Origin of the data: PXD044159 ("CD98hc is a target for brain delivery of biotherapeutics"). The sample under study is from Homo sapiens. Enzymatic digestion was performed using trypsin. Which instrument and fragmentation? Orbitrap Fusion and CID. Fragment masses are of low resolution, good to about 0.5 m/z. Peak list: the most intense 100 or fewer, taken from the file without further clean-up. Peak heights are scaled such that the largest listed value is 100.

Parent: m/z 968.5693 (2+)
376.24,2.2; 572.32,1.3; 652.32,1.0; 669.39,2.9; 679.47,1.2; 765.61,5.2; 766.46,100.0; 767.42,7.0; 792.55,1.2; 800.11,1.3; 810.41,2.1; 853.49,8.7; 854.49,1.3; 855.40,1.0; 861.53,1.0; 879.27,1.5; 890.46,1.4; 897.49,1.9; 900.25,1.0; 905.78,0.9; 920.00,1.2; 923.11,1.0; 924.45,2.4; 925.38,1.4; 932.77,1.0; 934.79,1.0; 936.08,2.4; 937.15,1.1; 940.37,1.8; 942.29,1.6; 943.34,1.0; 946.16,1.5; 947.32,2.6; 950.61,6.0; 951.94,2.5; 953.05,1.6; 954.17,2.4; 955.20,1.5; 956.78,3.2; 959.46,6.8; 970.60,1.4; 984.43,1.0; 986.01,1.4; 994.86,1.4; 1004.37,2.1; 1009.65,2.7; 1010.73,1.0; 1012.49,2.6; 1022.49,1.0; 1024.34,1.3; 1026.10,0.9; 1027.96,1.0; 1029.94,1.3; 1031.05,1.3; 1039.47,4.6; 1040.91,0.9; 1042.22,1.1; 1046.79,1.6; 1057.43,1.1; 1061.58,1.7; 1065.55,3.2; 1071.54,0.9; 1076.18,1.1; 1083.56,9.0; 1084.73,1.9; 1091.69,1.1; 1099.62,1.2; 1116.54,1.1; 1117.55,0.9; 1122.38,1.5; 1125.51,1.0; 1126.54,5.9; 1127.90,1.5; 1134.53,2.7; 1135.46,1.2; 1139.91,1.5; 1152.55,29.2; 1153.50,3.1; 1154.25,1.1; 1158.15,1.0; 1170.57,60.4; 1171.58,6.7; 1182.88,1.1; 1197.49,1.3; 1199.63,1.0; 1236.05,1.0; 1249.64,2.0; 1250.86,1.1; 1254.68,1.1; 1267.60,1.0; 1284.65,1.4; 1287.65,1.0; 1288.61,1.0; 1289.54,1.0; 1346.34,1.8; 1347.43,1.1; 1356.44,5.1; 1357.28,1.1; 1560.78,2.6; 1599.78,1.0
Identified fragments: 376.24 is y1, 669.39 is y4, 766.46 is y5, 853.49 is y6, 924.45 is y7, 1039.47 is y8, 1126.54 is y9, 810.41 is b8, 1012.49 is b10, 1083.56 is b11, 1170.57 is b12, 1560.78 is b16, 1065.55 is b11-H2O, 1152.55 is b12-H2O, 1249.64 is b13-H2O, 959.46 is precursor-H2O++, 767.42 is y5 M+1, 854.49 is y6 M+1, 925.38 is y7 M+1, 1084.73 is b11 M+1, 1171.58 is b12 M+1
Call: IQVVVLSASDASPPPVK[TMT6plex] (prob. 99%)
Precursor error: -0.2 ppm; Intensity explained: 69%; Cleavages seen: 7 of 16; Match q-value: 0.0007; Neutral mass: 1935.124 Da; Residues the ladder does not order: I1-A8, P14-V16